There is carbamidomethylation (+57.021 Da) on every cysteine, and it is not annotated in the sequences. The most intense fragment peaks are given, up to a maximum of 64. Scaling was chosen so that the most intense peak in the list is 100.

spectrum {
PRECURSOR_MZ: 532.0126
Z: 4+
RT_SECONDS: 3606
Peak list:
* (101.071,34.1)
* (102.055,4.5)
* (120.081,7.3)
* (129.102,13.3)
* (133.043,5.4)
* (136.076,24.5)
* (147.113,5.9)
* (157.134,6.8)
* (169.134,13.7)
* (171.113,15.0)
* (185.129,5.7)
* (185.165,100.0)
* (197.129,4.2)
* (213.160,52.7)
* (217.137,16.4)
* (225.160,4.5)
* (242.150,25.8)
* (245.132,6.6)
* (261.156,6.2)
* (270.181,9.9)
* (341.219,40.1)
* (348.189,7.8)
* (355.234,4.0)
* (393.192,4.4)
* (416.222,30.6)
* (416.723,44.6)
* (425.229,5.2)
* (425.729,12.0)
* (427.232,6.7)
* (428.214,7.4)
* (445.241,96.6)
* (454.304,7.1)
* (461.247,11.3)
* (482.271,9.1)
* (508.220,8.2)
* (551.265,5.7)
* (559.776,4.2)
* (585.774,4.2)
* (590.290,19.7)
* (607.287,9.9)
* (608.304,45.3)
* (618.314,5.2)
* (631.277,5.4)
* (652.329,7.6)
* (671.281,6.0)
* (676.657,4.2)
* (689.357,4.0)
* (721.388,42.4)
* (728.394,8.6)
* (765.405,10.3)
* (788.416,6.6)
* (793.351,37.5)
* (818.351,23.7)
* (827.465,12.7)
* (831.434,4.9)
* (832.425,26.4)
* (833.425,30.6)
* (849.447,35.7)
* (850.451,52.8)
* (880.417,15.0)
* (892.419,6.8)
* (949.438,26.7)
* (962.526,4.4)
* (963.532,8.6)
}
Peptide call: KLRGEDGESECVINYVEK, 0.90
Mass error: +2.6 ppm
Bonds covered: 5 of 17
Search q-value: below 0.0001
Organism: Mus musculus
Precursor neutral mass: 2124.021 Da
Order not shown by the fragments: K1-E10, N14-E17
Matched peaks:
mz,ion
147.113,y1+
652.329,y5+
765.405,y6+
551.265,b10++
631.277,b11++
129.102,y1-H2O+
225.160,b2-NH3+
102.055,E immonium
133.043,C(cam) immonium
136.076,Y immonium
Looks chimeric with: VLQLYPSNK [z=2] - b2+ 213.160, y2+ 261.156, b3+ 341.219, y3+ 348.189, y4+ 445.241, b4+ 454.304, y5+ 608.304, y6+ 721.388, y7+ 849.447, y8+ 962.526

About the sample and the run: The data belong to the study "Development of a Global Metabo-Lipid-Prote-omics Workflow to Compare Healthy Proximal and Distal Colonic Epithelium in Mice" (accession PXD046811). Taxonomy: Mus musculus. Recorded for this sample: genotype: wild type; health: healthy. The protease used was trypsin. MS2 spectra: HCD, acquired on Q Exactive HF-X.